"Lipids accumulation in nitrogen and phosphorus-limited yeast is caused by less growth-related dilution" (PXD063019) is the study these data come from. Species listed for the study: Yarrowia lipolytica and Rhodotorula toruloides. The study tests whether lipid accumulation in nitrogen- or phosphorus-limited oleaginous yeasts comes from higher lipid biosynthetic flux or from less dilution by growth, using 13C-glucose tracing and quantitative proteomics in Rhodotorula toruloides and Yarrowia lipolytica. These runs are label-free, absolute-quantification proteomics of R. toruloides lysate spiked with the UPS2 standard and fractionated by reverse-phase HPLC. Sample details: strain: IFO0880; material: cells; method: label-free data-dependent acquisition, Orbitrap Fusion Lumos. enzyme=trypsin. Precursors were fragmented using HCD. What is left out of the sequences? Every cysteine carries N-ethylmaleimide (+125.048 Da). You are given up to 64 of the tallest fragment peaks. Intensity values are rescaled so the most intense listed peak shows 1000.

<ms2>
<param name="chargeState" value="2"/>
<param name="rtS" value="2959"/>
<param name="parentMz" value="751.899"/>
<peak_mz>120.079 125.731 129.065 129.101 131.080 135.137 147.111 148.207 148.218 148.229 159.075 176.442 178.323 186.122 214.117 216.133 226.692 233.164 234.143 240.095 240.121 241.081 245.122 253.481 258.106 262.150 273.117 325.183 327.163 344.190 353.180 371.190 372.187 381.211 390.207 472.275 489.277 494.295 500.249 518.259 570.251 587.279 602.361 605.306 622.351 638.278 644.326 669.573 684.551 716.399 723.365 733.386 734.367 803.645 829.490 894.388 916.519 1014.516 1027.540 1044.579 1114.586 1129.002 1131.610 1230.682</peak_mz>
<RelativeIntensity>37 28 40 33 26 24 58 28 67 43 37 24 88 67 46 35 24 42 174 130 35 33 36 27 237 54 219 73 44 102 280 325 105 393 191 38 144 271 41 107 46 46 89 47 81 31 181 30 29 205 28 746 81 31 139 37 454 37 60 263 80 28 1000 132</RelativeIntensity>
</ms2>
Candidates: {"SANVSQSLNLVQSR": "firm, 99%"}
PTMs: none; Formula: C61H107N21O23; Theoretical neutral mass: 1501.7849 Da; Matched intensity: 46%; Stretches of unproven order: S1-A2, S13-R14
Matched peaks: a2 = 131.080; b2 = 159.075; int NV-28 = 186.122; int NV = 214.117; a3 = 245.122; y2 = 262.150; b3 = 273.117; a4 = 344.190; b4 = 372.187; y3 = 390.207; y4 = 489.277; b6-17 = 570.251; b6 = 587.279; y5 = 602.361; y6 = 716.399; y7 = 829.490; y8 = 916.519; b10 = 1014.516; y9-17 = 1027.540; y9 = 1044.579; y10-17 = 1114.586; y10 = 1131.610; y11 = 1230.682